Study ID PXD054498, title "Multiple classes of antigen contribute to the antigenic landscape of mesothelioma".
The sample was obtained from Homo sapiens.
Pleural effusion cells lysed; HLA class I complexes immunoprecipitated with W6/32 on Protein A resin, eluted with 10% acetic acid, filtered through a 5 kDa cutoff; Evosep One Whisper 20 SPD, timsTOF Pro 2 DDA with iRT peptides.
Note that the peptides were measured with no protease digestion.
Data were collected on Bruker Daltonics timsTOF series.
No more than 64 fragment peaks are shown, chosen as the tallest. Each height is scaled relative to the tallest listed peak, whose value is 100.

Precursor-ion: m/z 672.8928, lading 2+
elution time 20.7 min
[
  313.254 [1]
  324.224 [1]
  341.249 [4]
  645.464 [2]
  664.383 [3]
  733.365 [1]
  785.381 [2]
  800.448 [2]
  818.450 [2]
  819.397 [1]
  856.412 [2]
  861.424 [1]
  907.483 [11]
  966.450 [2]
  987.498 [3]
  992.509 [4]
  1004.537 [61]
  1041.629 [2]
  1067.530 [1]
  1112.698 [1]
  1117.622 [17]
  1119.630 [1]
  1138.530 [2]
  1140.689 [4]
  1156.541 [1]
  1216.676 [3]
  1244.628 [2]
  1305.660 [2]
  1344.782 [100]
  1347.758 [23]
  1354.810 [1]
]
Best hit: KVLPPNHRVVW (moderate); alternatively KVLPTERTKVSS (very weak)
More than one sequence is compatible with the scan.
Measured neutral mass: 1343.771 Da
Peak assignments (best match): 313.254: a3 | 324.224: b3-NH3 | 341.249: b3 | 664.383: parent-NH3^2 | 907.483: y7 | 987.498: y8-NH3 | 1004.537: y8 | 1041.629: b9 | 1112.698: a10 | 1117.622: y9 | 1140.689: b10 | 1216.676: y10 | 1344.782: parent